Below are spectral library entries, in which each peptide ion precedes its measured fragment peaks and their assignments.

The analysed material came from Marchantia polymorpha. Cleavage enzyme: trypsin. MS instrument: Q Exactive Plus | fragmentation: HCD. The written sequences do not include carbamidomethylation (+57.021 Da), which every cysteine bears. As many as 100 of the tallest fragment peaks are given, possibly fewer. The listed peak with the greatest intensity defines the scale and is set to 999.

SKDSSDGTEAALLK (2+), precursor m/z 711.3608
{118.579, 68}
{128.082, 70}
{129.102, 999} <y1-H2O>
{130.086, 66} <y1-NH3>
{136.077, 58}
{140.432, 51}
{141.118, 66}
{147.113, 269} <y1>
{148.805, 56}
{198.124, 83} <b2-H2O>
{199.108, 130} <b2-NH3>
{216.134, 360} <b2>
{258.148, 51}
{260.196, 217} <y2>
{304.162, 78}
{331.162, 136} <b3>
{348.167, 77}
{373.279, 123} <y3>
{392.724, 59} <y8-H2O^2>
{400.181, 58} <b4-H2O>
{473.577, 54}
{515.352, 73} <y5>
{620.248, 148} <b6>
{667.844, 126} <y13^2>
{678.277, 74}
{681.738, 74}
{682.602, 69}
{702.347, 197} <precursor-H2O^2>
{802.460, 136} <y8>
{917.491, 83} <y9>
{1004.509, 108} <y10>
{1049.427, 198} <b11>
{1065.522, 73}
{1091.550, 244} <y11>
{1162.509, 174} <b12>
{1206.580, 620} <y12>
{1275.584, 73} <b13>
{1351.354, 78}
Estimated probability: 0.99

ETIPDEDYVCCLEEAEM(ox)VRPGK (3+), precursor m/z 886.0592
{102.055, 71} <a1>
{120.080, 45}
{128.556, 53}
{128.611, 55}
{128.667, 29}
{129.102, 47} <y1-H2O>
{133.043, 62} <imm C(cam)>
{136.076, 42} <imm Y>
{140.070, 50}
{147.113, 58} <y1>
{167.081, 35}
{175.118, 31}
{185.091, 158}
{185.128, 34}
{187.144, 25}
{195.076, 200}
{203.102, 121} <a2>
{213.086, 998} <b2-H2O>
{230.114, 27}
{231.097, 431} <b2>
{280.165, 42}
{298.176, 54}
{301.186, 232} <y3>
{308.160, 48}
{314.133, 27}
{314.170, 33}
{321.067, 25} <internal-CC>
{326.170, 376} <b3-H2O>
{342.128, 163} <internal-PDE>
{344.181, 32} <b3>
{360.102, 26} <internal-DED>
{360.148, 30}
{434.153, 25} <internal-CCL>
{439.143, 33}
{452.238, 40} <y8^2>
{457.155, 237} <internal-PDED>
{457.287, 173} <y4>
{523.164, 25} <internal-DEDY>
{556.357, 64} <y5>
{563.192, 29} <internal-CCLE>
{574.214, 26}
{592.224, 78}
{602.205, 31}
{620.218, 186} <internal-PDEDY>
{639.388, 31} <y6-CH4SO>
{672.829, 26}
{691.291, 58}
{700.355, 36}
{703.391, 94} <y6>
{719.286, 168} <internal-PDEDYV>
{749.321, 30}
{750.327, 75}
{765.661, 54}
{765.854, 29} <y13-CH4SO^2>
{766.336, 30}
{768.435, 36} <y7-CH4SO>
{771.665, 500} <y19^3>
{797.854, 128} <y13^2>
{809.356, 40} <y20^3>
{832.435, 110} <y7>
{839.467, 29} <y8-CH4SO>
{847.389, 110} <y14^2>
{879.310, 56}
{896.908, 25}
{903.469, 150} <y8>
{928.919, 130} <y15^2>
{968.508, 38} <y9-CH4SO>
{986.430, 97} <y16^2>
{1006.898, 36}
{1007.390, 54}
{1014.533, 37}
{1018.955, 28} <y17-CH4SO^2>
{1021.524, 65}
{1022.515, 27}
{1032.516, 131} <y9>
{1039.345, 56}
{1041.940, 30} <y17-H2O^2>
{1050.954, 151} <y17^2>
{1076.458, 33}
{1097.537, 36}
{1108.461, 155} <y18^2>
{1124.993, 329} <y19-CH4SO^2>
{1130.584, 29}
{1147.985, 73} <y19-H2O^2>
{1152.422, 34}
{1156.993, 999} <y19^2>
{1161.555, 138} <y10>
{1213.522, 32}
{1214.029, 59}
{1274.643, 61} <y11>
{1275.627, 27}
{1281.462, 32}
{1344.646, 29}
{1370.645, 36}
{1434.666, 67} <y12>
{1530.697, 47} <y13-CH4SO>
{1531.675, 26}
{1594.698, 143} <y13>
{1596.673, 26}
{1693.745, 32}
Estimated probability: 0.99

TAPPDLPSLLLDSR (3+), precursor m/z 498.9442
{101.071, 64}
{120.081, 32}
{126.055, 17}
{129.066, 16}
{129.102, 31}
{130.086, 12}
{133.086, 18}
{138.671, 14}
{141.102, 19}
{143.118, 30}
{145.097, 445} <a2>
{147.112, 22}
{155.005, 11}
{157.097, 21} <internal-PS-CO>
{158.092, 24} <y1-NH3>
{167.081, 51} <internal-PS-H2O>
{173.092, 239} <b2>
{175.118, 66} <y1>
{185.092, 55} <internal-PS>
{199.181, 97} <internal-LL-CO>
{201.122, 16} <internal-SL>
{213.087, 123} <internal-PD>
{227.175, 49} <internal-LL>
{229.117, 15} <internal-DL>
{244.140, 16} <y2-H2O>
{245.124, 34} <y2-NH3>
{245.634, 61} <y4^2>
{262.150, 999} <y2>
{266.631, 14}
{266.658, 15}
{280.165, 44} <internal-LPS-H2O>
{285.500, 13}
{289.185, 15}
{289.608, 13}
{295.152, 22}
{298.176, 30} <internal-LPS>
{302.175, 40} <y5^2>
{303.668, 13}
{310.139, 289} <internal-PPD>
{326.170, 54} <internal-PDL>
{327.166, 25}
{337.696, 83}
{348.647, 12}
{377.177, 393} <y3>
{381.652, 13}
{383.265, 16}
{395.228, 78}
{411.258, 15} <internal-LPSL>
{423.223, 247} <internal-PPDL>
{450.761, 77} <y8^2>
{474.096, 14}
{490.188, 27}
{490.261, 653} <y4>
{490.317, 13}
{549.299, 18}
{567.312, 38} <a6>
{577.293, 67} <b6-H2O>
{589.297, 239}
{595.308, 176} <b6>
{603.345, 502} <y5>
{607.308, 209} <internal-PPDLPS>
{613.340, 20} <y11^2>
{623.337, 19} <internal-PDLPSL>
{639.372, 15} <internal-PSLLLD>
{652.863, 63} <y12-H2O^2>
{661.867, 193} <y12^2>
{674.384, 39}
{686.157, 17}
{692.398, 69}
{702.381, 125}
{716.430, 155} <y6>
{720.392, 255}
{761.383, 65} <b8-H2O>
{779.384, 57} <b8>
{785.438, 20}
{803.460, 176} <y7>
{815.459, 24}
{833.475, 84}
{864.479, 19} <a9>
{874.470, 31} <b9-H2O>
{882.495, 50} <y8-H2O>
{892.472, 60} <b9>
{900.512, 199} <y8>
{1013.591, 24} <y9>
{1061.571, 34}
{1067.324, 16}
{1128.613, 25} <y10>
{1225.661, 29} <y11>
Estimated probability: 0.99